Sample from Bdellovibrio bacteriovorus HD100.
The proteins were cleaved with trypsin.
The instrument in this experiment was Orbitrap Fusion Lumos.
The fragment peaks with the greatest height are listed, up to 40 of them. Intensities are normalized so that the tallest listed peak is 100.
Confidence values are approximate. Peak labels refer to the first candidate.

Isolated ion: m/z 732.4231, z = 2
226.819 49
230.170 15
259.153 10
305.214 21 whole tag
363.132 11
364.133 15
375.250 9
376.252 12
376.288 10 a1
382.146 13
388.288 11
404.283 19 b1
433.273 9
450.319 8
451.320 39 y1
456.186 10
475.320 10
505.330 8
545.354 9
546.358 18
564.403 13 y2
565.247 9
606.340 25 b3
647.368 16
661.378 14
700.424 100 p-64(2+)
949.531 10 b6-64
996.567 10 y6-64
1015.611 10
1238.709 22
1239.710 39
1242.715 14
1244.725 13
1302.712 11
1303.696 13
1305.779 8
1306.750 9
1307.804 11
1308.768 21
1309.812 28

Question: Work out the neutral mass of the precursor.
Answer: 1462.832 Da, calculated as (m/z − 1.00728) × 2.

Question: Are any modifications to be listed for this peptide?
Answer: Yes; a TMTpro tag on the N-terminus, oxidation on M4 and a TMTpro tag on K7.

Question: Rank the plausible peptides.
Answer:
#1 (+304.21)-VSDM(+15.99)FLK(+304.21), 99%